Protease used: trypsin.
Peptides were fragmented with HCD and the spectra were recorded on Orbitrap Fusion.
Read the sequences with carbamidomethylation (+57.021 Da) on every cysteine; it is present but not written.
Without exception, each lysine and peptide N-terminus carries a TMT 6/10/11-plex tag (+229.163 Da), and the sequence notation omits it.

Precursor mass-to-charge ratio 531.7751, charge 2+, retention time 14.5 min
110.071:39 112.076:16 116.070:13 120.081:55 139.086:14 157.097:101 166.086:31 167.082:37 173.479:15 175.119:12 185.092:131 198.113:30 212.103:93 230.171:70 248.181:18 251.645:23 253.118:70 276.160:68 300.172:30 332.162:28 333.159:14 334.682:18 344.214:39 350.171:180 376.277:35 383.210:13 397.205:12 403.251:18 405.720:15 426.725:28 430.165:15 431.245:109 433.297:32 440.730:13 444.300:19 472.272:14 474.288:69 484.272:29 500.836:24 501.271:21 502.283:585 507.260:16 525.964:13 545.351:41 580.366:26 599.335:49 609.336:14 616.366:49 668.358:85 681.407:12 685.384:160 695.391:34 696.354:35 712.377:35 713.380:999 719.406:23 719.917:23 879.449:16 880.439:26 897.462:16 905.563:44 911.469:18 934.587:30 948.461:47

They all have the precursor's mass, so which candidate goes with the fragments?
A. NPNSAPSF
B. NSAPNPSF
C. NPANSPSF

NSAPNPSF, labeled B.

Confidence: 0.99
Fragment ions:
- y1+, 166.086
- y2+, 253.118
- y3+, 350.171
- b1+, 344.214
- b2+, 431.245
- b3+, 502.283
- b4+, 599.335
- b5+, 713.380
- b7+, 897.462
- y3-H2O+, 332.162
- b3-H2O+, 484.272
- b5-NH3+, 696.354
- b7-H2O+, 879.449
- b7-NH3+, 880.439
- a2+, 403.251
- a3+, 474.288
- a5+, 685.384
- PS-CO internal, 157.097
- PS-H2O internal, 167.082
- PS internal, 185.092
- PN internal, 212.103
- Imm-F, 120.081
- tag ion, 230.171